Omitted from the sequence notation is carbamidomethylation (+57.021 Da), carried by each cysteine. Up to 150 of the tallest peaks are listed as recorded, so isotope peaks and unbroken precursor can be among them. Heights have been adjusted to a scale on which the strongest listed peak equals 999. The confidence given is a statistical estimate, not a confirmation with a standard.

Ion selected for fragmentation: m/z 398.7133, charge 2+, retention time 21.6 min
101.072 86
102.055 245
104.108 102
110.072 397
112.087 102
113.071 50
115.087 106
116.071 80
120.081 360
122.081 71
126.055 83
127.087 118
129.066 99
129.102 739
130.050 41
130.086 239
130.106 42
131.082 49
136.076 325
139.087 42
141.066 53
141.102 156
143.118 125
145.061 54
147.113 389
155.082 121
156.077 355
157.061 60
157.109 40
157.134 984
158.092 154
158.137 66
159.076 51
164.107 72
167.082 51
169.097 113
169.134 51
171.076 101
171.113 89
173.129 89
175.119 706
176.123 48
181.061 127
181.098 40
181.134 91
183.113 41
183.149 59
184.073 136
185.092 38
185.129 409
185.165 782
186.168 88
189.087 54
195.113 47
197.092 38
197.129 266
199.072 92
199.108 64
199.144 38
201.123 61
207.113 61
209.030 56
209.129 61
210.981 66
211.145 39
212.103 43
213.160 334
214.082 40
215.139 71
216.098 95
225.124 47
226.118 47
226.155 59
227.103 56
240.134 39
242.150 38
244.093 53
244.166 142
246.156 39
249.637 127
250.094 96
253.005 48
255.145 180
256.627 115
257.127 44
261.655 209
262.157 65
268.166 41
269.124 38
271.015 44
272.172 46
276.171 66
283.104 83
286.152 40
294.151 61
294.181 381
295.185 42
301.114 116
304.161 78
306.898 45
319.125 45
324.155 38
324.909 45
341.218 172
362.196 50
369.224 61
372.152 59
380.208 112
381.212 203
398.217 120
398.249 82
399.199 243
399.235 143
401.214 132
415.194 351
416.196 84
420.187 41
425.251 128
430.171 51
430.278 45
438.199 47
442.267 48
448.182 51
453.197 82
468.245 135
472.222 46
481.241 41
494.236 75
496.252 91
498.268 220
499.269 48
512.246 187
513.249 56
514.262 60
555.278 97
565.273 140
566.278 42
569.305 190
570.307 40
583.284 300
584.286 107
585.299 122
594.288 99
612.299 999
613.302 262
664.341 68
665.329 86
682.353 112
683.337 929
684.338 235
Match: LAGSSSFK - 99%
Modified residues: none
Calculated monoisotopic mass: 795.4127 Da
Precursor mass error: -0.8 ppm
Bond coverage: 7 of 7
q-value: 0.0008
Observed mass: 795.412 Da
Matched peaks: 120.081: immonium F; 129.102: y1-H2O; 130.086: y1-NH3; 130.106: y1-H2O M+1; 147.113: y1; 157.134: a2; 158.137: a2 M+1; 185.129: b2; 216.098: AGS internal; 242.150: b3; 276.171: y2-H2O; 294.181: y2; 295.185: y2 M+1; 319.125: GSSS internal; 381.212: y3; 468.245: y4; 555.278: y5; 594.288: y6-H2O; 612.299: y6; 613.302: y6 M+1; 665.329: y7-H2O; 683.337: y7; 684.338: y7 M+1

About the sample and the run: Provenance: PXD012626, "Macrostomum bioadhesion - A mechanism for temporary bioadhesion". Source organism: Macrostomum lignano. Recorded for this sample: strain: DV1. Protein digestion was performed with trypsin. Fragmentation was carried out by HCD, with Q Exactive as the instrument.